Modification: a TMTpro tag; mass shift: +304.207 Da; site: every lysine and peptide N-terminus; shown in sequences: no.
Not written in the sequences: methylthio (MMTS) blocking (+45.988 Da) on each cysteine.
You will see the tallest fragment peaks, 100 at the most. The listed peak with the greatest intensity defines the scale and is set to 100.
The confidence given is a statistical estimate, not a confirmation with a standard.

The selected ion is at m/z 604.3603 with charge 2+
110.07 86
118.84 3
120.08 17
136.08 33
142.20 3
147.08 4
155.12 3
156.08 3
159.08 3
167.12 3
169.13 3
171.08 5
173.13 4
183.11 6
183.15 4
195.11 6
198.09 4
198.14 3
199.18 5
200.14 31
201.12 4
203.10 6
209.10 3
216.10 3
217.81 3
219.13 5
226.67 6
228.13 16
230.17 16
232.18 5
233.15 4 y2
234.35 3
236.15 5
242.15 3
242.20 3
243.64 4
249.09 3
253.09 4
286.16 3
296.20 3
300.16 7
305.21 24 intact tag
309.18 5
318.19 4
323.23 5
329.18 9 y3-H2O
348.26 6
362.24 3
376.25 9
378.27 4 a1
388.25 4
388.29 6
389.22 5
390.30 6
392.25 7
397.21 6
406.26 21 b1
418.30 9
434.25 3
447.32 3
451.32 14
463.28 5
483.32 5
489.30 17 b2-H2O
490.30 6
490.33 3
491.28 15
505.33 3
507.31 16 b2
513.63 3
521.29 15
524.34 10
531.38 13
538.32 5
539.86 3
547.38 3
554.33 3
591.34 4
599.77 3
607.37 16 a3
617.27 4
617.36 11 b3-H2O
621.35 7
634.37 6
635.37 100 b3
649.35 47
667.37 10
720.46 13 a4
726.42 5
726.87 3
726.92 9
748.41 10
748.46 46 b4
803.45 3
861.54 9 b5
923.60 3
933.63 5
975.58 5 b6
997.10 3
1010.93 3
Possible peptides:
1. TTQIINIT (98%)
Modified residues: only the fixed ones
Formula: C47[13C]7H95N11[15N]2O17
Calculated monoisotopic mass: 1206.7144 Da
Precursor error: -6.9 ppm
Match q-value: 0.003
Organism: Homo sapiens
Measured neutral mass: 1206.706 Da
Peptide ends: one end was not made by the enzyme
Order not fixed by the main ion series: I7-T8

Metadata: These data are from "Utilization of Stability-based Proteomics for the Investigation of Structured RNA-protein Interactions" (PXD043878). The sample comes from Homo sapiens. LNCaP nuclear lysates treated with RNA ligands; SPROX, TPP or triple helix pulldown; iFASP digestion, TMT 16-plex labelling, offline C18 cleanup; LC-MS/MS on Orbitrap Exploris 480. Conditions of this sample: strain: LNCaP; material: nuclear lysate. The digest was prepared with trypsin. Spectra were acquired by HCD fragmentation; the instrument was Orbitrap Exploris 480.